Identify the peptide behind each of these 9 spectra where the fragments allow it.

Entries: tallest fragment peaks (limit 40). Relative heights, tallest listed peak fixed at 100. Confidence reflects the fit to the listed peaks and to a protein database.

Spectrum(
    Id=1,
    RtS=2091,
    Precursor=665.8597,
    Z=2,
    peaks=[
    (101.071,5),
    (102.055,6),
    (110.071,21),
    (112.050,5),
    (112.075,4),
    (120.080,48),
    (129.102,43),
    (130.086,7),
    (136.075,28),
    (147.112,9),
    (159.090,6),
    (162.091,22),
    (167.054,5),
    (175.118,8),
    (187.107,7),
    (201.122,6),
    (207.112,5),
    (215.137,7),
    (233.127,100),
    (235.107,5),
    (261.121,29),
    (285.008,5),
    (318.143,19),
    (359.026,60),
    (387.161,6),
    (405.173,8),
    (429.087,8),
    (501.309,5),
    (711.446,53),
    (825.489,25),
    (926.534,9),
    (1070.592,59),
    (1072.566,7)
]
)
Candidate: (+26.02)-AYGSTNPINIVR (0.80); alternatively something unlisted (0.20)
Marked peaks: y1 (175.118); y4 (501.309); y6 (711.446); y7 (825.489); y8 (926.534); y10 (1070.592); b2 (261.121); b3 (318.143); b4 (405.173); b4-H2O (387.161); a2 (233.127); Y immonium (136.075)

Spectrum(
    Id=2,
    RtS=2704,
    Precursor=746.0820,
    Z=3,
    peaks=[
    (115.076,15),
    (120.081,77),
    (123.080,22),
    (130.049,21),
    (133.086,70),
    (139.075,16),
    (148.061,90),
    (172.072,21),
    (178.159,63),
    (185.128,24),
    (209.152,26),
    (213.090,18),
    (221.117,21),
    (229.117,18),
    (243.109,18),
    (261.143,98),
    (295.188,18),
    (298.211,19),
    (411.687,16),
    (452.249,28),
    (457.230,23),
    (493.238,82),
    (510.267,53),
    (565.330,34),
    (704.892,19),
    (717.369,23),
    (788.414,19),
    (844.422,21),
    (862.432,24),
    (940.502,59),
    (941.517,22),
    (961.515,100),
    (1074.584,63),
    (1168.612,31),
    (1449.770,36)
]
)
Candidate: NGAGPIPPSAVLIFDVELLAIE isolated at M+1 (0.90)
Protein match: Peptidyl-prolyl cis-trans isomerase (VC_A0661, Q9KLT0)
Marked peaks: y1 (148.061); y2 (261.143); b2 (172.072); b3 (243.109); b6 (510.267); b10 (862.432); b11 (961.515); b12 (1074.584); b15 (1449.770); y1-H2O (130.049); b6-NH3 (493.238); b10-H2O (844.422); int LA (185.128); int VE (229.117); int LLA (298.211); int PPSAV (452.249); int DVEL (457.230); int PPSAVL (565.330); F immonium (120.081)

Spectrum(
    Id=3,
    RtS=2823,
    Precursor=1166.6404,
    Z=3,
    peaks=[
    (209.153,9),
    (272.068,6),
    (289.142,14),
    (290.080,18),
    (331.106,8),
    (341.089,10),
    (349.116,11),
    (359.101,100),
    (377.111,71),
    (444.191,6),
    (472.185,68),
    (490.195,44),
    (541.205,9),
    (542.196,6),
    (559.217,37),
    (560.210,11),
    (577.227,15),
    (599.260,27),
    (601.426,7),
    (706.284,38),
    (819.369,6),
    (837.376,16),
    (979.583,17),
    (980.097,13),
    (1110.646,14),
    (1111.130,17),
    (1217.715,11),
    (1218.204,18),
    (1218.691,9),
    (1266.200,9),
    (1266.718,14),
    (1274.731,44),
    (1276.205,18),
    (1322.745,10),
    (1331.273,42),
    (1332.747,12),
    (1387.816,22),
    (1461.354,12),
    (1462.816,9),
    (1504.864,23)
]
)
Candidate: (+27.99)-M(+15.99)NSLSFLINTLFDLYIMVVILRIWLQAAR (0.40); alternatively something unlisted (0.60)
Marked peaks: y16^2 (979.583); y18^2 (1110.646); y20^2 (1217.715); y21^2 (1274.731); y22^2 (1331.273); y23^2 (1387.816); y24^2 (1461.354); y25^2 (1504.864); b2 (290.080); b3 (377.111); b4 (490.195); b5 (577.227); b7 (837.376); y21-NH3^2 (1266.200); y22-NH3^2 (1322.745); b2-H2O (272.068); b3-H2O (359.101); b4-H2O (472.185); b5-H2O (559.217); b5-NH3 (560.210); b6-H2O (706.284); b7-H2O (819.369); a3 (349.116)

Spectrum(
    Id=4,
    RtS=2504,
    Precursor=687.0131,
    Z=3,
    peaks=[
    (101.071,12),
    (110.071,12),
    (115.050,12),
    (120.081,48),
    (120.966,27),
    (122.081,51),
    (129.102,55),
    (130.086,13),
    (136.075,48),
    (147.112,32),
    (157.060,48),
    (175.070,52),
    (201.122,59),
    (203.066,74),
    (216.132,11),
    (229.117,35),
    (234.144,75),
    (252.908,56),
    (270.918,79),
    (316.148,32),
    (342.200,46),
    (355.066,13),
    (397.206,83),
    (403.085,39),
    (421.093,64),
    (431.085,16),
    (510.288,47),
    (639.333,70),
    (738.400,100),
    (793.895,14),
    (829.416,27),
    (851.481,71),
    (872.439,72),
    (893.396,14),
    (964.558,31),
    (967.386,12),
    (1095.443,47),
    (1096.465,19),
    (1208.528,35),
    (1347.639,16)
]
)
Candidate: SDLSADINEQLIVELYSK + a sodium ion in place of a proton (+21.982 Da) (site open) (0.90)
Protein match: Small ribosomal subunit protein uS4 (rpsD, Q9KP07)
Marked peaks: y1 (147.112); y2 (234.144); y3 (397.206); y4 (510.288); y5 (639.333); y6 (738.400); y7 (851.481); y8 (964.558); y15^2 (872.439); b2 (203.066); b3 (316.148); b9 (967.386); b10 (1095.443); b11 (1208.528); y1-H2O (129.102); y1-NH3 (130.086); y2-H2O (216.132); a2 (175.070); int LS (201.122); int DL (229.117); int IVE (342.200); Q immonium (101.071); Y immonium (136.075)

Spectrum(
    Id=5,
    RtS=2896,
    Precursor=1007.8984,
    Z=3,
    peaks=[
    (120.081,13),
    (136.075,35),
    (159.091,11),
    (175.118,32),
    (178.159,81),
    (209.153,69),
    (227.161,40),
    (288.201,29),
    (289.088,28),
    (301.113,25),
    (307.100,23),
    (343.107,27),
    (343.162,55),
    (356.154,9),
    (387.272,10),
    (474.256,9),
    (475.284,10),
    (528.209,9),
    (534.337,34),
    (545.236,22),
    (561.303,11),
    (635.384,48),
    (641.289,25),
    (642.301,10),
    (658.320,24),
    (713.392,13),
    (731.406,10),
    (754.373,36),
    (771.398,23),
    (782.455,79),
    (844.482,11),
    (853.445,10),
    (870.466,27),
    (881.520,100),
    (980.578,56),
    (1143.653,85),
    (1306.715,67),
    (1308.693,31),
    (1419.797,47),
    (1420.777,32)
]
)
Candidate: ADNMLLLVGLGIGYAVLYYVVFTFVIR isolated at M+2 (0.99)
Protein match: PTS system glucose-specific EIICB component (VC_2013, Q9KQI5)
Marked peaks: y1 (175.118); y2 (288.201); y3 (387.272); y4 (534.337); y5 (635.384); y6 (782.455); y7 (881.520); y8 (980.578); y9 (1143.653); y10 (1306.715); y11 (1419.797); b3 (301.113); b5 (545.236); b6 (658.320); b7 (771.398); b8 (870.466); b5-NH3 (528.209); b6-NH3 (641.289); b7-NH3 (754.373); b8-NH3 (853.445); F immonium (120.081); Y immonium (136.075)

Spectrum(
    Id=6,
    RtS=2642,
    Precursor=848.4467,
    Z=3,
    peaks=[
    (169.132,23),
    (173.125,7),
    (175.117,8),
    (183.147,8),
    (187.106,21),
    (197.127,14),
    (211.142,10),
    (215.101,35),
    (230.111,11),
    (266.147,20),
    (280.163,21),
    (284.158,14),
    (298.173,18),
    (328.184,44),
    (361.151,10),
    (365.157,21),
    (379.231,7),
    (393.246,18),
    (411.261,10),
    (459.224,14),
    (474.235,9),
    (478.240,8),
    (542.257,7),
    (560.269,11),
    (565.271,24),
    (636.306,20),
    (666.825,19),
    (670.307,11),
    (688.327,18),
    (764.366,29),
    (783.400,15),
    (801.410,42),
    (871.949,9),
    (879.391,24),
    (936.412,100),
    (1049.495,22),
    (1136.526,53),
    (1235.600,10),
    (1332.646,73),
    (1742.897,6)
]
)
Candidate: unidentified

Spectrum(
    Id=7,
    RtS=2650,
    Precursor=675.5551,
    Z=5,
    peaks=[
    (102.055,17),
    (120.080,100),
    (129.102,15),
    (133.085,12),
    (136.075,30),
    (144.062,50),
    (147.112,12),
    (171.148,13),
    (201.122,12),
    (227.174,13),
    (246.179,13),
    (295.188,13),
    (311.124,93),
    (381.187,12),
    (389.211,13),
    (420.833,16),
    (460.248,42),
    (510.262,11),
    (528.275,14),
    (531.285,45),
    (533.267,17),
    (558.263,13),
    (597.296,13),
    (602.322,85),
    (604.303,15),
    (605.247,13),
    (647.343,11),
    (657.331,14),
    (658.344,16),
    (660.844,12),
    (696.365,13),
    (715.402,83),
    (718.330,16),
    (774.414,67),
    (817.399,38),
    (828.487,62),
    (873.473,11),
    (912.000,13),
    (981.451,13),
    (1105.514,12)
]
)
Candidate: FGVSAAAAVVSGPAAAAAVEEQTEFNVILAAAGANK isolated at M+1 (0.85); alternatively something unlisted (0.15)
Protein match: Large ribosomal subunit protein bL12 (rplL, Q9KV31)
Marked peaks: y1 (147.112); y4 (389.211); y5 (460.248); y6 (531.285); y7 (602.322); y8 (715.402); y9 (828.487); b6 (533.267); b7 (604.303); b9 (774.414); b10 (873.473); y1-H2O (129.102); b8-H2O (657.331); int IL (227.174); E immonium (102.055); F immonium (120.080)

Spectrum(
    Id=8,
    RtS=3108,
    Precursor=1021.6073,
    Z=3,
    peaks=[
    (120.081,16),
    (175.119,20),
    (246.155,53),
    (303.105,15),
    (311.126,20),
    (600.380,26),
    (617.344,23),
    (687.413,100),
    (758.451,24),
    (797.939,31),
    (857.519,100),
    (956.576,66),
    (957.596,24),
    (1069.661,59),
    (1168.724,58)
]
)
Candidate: VGISPEVNALATVMLVVSLVLVVASQLLAR isolated at M+1 (0.85); alternatively something unlisted (0.15)
Protein match: Spermidine/putrescine transport system permease protein PotC (VC_1426, Q9KS35)
Marked peaks: y1 (175.119); y2 (246.155); y5 (600.380); y6 (687.413); y7 (758.451); y8 (857.519); y9 (956.576); y10 (1069.661); y11 (1168.724)

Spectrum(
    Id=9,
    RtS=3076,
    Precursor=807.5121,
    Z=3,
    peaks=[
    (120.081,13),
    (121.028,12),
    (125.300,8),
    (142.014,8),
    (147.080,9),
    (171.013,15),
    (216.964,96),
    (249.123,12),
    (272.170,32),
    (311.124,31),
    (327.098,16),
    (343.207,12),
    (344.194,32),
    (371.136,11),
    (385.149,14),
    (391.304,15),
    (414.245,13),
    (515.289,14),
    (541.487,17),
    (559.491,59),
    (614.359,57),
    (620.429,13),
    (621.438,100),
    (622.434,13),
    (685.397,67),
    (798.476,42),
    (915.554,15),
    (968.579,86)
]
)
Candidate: FTLIELVVVIVILGILAVTAAPR (0.90)
Protein match: MSHA pilin protein MshA (VC_0409, H9L4Q5)
Marked peaks: y2 (272.170); y3 (343.207); y4 (414.245); y5 (515.289); y6 (614.359); y7 (685.397); y8 (798.476); y10 (968.579); b2 (249.123); b8 (915.554); b3-H2O (344.194); F immonium (120.081)

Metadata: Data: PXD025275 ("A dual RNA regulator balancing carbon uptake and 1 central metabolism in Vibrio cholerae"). The biological source of the sample is Vibrio cholerae O1 biovar El Tor str. N16961. Sample conditions: material: cell lysate immunoprecipitate; genotype: wild type with empty vector control; treatment: anti-FLAG pull-down; medium: LB; time: mid-log phase. Peptides were generated by digestion with trypsin. Mass spectrometer: Q Exactive Plus. Fragmentation method: HCD.